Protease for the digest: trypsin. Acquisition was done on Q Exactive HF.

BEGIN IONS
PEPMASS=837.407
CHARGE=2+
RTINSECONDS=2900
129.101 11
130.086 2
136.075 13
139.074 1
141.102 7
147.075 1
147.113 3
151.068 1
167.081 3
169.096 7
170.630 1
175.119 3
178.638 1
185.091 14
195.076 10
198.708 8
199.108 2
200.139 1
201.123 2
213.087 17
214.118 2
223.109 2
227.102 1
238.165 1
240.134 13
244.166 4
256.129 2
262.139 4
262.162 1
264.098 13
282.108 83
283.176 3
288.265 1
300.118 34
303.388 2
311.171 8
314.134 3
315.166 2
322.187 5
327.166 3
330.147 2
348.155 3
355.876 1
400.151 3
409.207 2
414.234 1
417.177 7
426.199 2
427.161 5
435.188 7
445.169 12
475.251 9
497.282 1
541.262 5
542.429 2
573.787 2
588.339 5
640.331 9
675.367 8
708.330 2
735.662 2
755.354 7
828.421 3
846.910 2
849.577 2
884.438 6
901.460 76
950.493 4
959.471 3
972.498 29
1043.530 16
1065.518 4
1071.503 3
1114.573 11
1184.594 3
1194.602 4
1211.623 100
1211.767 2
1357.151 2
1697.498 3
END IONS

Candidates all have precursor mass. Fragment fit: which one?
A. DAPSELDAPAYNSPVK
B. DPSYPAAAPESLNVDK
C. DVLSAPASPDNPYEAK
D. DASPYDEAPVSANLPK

B.

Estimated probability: 99%
Assignments:
129.101 y1-H2O
130.086 y1-NH3
136.075 Y immonium
141.102 PA-CO internal
147.113 y1
169.096 PA internal
185.091 a2
195.076 b2-H2O
199.108 PE-CO internal
201.123 SL internal
213.087 b2
214.118 NV internal
227.102 PE internal
240.134 PAA internal
262.139 y2
282.108 b3-H2O
300.118 b3
311.171 PAAA internal
314.134 PES internal
315.166 SLN internal
330.147 PSY-H2O internal
348.155 PSY internal
414.234 SLNV internal
445.169 b4-H2O
475.251 y4
541.262 PESLN internal
588.339 y5
640.331 PESLNV internal
675.367 y6
884.438 y8-NH3
901.460 y8
972.498 y9
1043.530 y10
1114.573 y11
1194.602 y12-NH3
1211.623 y12